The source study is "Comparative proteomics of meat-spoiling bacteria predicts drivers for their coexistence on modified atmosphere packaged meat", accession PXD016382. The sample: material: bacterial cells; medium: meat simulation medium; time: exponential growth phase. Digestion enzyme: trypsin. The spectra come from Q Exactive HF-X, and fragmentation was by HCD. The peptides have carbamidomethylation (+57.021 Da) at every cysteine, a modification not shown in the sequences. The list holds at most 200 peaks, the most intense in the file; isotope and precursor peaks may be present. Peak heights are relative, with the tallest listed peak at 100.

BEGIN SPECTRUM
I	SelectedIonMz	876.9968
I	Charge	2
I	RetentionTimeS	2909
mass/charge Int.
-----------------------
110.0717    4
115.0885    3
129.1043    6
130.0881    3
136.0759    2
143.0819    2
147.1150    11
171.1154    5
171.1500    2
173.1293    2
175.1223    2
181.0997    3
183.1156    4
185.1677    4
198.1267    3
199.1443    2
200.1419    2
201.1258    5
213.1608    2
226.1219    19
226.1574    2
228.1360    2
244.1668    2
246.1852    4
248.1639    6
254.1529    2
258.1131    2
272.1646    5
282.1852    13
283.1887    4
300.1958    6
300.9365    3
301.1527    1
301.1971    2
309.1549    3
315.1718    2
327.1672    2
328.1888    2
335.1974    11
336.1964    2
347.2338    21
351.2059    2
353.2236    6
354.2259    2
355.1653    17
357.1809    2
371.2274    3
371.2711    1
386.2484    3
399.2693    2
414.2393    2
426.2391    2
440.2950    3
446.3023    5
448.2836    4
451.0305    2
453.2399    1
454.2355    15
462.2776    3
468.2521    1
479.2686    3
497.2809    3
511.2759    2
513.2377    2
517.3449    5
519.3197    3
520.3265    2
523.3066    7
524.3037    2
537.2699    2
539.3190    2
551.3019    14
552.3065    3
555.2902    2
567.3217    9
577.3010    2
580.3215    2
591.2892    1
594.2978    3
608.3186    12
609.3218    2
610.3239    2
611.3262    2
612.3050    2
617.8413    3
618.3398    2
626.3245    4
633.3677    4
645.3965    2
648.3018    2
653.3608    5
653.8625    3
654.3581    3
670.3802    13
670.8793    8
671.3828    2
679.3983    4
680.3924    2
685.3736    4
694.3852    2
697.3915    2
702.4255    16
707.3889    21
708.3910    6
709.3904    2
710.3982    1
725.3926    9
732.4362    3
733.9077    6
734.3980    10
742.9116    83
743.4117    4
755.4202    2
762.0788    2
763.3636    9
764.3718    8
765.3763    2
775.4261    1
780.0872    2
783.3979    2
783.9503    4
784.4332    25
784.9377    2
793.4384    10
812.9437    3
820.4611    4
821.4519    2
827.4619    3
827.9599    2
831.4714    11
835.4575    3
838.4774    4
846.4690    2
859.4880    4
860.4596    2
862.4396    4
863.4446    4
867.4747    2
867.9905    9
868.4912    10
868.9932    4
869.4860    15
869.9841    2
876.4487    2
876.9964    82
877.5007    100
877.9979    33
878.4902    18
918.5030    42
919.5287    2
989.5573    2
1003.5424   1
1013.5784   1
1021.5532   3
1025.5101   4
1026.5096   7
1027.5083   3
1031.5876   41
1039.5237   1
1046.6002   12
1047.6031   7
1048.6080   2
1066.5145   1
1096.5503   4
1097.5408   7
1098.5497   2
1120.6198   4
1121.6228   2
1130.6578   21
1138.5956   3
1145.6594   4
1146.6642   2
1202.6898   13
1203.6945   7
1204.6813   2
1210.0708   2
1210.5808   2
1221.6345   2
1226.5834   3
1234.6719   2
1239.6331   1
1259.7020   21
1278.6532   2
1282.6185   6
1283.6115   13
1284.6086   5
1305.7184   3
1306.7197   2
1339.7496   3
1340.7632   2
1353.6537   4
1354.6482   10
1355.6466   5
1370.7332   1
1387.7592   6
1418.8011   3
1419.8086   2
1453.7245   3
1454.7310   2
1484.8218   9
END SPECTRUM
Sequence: VSGGLHGVGASVVNALSTK (99%)
Mods: none; Calculated monoisotopic mass: 1751.9530 Da; Explained intensity: 42%; Bond coverage: 15 of 18; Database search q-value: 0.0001; Protein match: DNA gyrase subunit B (gyrB, A0A1D2L125); Species: Brochothrix thermosphacta; Precursor neutral mass: 1751.979 Da; Order not shown by the fragments: G9-A10, S11-V12
Labelled peaks:
877.5007	prec++ isotope
876.9964	prec++
877.9979	prec++ 2nd isotope
707.3889	b8
226.1219	b3-H2O
551.3019	b6
1202.6898	y13
670.3802	y14++
1046.6002	y11
608.3186	b7
335.1974	y3
147.1150	y1
868.4912	prec-H2O++ isotope
867.9905	prec-H2O++
670.8793	y14++ isotope
1203.6945	y13 isotope
1047.6031	y11 isotope
523.3066	a6
248.1639	y2
708.3910	b8 isotope
129.1043	y1-H2O
653.3608	b15++
272.1646	internal-ALS
868.9932	prec-H2O++ 2nd isotope
448.2836	y4
783.9503	y17++
110.0717	immonium H
633.3677	y6
1145.6594	y12
1120.6198	b13
679.3983	a8
552.3065	b6 isotope
835.4575	b10
1021.5532	b12
130.0881	y1-NH3
653.8625	b15++ isotope
1339.7496	y14
827.4619	y18++
519.3197	y5
732.4362	y7
386.2484	a5
1305.7184	b15
1418.8011	b16
617.8413	b14++
654.3581	b15++ 2nd isotope
609.3218	b7 isotope
1340.7632	y14 isotope
254.1529	internal-ALS-H2O
671.3828	y14++ 2nd isotope
1419.8086	b16 isotope
827.9599	y18++ isotope
315.1718	internal-SGGL
709.3904	b8 2nd isotope
618.3398	b14++ isotope
1234.6719	b14
511.2759	b12++
414.2393	b5
610.3239	b7 2nd isotope
1121.6228	b13 isotope
228.1360	internal-GGL
1048.6080	y11 2nd isotope
1306.7197	b15 isotope
1146.6642	y12 isotope
611.3262	b7 3rd isotope
710.3982	b8 3rd isotope
1003.5424	b12-H2O
775.4261	y17-NH3++
301.1527	b4